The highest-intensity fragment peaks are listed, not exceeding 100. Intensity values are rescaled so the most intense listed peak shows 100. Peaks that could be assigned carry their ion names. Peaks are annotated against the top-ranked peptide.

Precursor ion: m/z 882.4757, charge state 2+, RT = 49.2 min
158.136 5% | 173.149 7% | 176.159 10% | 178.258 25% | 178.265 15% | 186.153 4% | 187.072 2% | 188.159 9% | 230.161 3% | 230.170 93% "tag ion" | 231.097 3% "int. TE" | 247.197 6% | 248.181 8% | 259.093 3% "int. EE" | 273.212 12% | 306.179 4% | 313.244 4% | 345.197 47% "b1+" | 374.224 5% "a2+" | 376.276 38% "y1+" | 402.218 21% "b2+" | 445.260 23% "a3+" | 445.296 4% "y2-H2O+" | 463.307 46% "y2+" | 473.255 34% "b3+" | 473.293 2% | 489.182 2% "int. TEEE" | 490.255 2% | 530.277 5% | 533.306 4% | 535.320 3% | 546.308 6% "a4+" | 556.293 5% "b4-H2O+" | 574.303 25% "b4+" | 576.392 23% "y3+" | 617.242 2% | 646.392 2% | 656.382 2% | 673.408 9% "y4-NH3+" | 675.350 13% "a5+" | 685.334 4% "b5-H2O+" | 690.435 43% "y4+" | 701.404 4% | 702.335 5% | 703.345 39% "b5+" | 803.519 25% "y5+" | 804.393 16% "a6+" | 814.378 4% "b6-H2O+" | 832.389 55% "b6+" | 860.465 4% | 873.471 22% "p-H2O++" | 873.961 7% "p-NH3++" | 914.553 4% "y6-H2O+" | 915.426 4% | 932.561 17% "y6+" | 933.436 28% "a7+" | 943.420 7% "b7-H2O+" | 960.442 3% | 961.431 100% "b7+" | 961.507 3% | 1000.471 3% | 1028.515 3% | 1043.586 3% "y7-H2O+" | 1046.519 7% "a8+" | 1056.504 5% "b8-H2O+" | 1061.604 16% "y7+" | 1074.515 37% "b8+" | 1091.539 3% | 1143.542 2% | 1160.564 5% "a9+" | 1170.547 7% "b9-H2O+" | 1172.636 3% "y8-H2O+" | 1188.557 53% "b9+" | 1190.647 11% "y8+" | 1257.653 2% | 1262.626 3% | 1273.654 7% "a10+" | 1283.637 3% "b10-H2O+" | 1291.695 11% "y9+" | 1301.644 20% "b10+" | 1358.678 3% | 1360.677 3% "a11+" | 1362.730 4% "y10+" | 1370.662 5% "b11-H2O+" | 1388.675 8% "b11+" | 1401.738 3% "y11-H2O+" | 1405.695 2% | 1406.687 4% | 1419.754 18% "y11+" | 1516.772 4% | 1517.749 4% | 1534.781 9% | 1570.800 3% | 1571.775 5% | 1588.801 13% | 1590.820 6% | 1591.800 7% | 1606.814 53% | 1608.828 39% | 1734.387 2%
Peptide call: [TMT6plex]-DGATEEEINLSK[TMT6plex] [99%]
Calculated monoisotopic mass: 1762.9355 Da; Backbone bonds with an ion: 11 of 11; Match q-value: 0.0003; Precursor neutral mass: 1762.937 Da; Order taken from the database: none

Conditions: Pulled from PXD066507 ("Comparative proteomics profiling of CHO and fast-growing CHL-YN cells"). organism=Cricetulus griseus. Experimental condition: tmt channels: CHO-K1-IgG cells, CHL-YN-IgG cells, lung tissue (triplicates); fraction: 23. The digestion used trypsin. MS2 spectra: HCD, acquired on Orbitrap Fusion Lumos.